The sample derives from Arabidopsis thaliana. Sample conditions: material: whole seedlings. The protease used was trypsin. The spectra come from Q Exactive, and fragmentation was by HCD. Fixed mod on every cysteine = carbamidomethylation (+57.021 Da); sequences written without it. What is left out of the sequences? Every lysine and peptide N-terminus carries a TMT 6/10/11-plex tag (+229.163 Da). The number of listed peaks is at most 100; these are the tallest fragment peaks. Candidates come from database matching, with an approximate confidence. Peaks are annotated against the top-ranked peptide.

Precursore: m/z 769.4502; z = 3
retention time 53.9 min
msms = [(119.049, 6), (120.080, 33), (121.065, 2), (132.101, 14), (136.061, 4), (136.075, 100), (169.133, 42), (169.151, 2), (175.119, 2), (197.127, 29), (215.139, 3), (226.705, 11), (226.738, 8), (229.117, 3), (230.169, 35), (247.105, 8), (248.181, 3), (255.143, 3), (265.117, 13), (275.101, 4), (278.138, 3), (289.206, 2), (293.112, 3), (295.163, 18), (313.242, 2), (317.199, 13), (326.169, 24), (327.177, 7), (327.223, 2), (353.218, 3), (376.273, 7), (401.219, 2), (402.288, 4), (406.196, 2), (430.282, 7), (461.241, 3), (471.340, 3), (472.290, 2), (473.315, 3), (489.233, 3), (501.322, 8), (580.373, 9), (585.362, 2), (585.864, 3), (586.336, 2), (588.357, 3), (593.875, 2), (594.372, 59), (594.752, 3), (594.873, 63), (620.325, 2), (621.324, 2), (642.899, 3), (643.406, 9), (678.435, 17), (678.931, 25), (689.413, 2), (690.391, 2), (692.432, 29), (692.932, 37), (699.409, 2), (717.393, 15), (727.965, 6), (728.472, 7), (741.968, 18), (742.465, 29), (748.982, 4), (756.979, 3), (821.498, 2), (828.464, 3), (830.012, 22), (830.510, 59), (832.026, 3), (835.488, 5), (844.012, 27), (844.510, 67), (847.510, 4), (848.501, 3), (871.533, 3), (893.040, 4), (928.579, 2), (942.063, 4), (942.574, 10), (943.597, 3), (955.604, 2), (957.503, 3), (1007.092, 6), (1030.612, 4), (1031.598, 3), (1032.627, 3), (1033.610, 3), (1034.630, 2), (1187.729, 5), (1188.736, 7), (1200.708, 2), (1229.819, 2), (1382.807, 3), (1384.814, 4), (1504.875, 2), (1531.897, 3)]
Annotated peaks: y1 at 132.101 | y2 at 295.163 | y5 at 620.325 | b1 at 317.199 | b2 at 430.282 | b3 at 501.322 | b4 at 588.357 | b5 at 717.393 | b7 at 1187.729 | b7++ at 594.372 | b8++ at 642.899 | b9++ at 692.432 | b10++ at 741.968 | b12++ at 844.012 | b14++ at 942.063 | y3-H2O at 406.196 | b7-H2O++ at 585.362 | b7-NH3++ at 585.864 | b12-NH3++ at 835.488 | a1 at 289.206 | a2 at 402.288 | int. PV-CO at 169.133 | int. PV at 197.127 | int. VE at 229.117 | int. EY-CO at 265.117 | int. EY-H2O at 275.101 | int. EY at 293.112 | int. PVE at 326.169 | int. PVVG at 353.218 | int. VGFP at 401.219 | int. IK at 471.340 | int. PVEY at 489.233 | imm(F) at 120.080 | imm(Y) at 136.075 | whole tag at 230.169 | int. PVE iso1 at 327.177 | b7++ iso1 at 594.873 | b9++ iso1 at 692.932 | b10++ iso1 at 742.465 | b7 iso1 at 1188.736
Suggested sequence: SLASEIKPVVGFPVEYL
P(correct): 0.99
PTMs: only the fixed ones
Formula: C104[13C]8H178N20[15N]2O29
Calculated monoisotopic mass: 2305.3339 Da
Error: -2.2 ppm
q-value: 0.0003
Precursor neutral mass: 2305.329 Da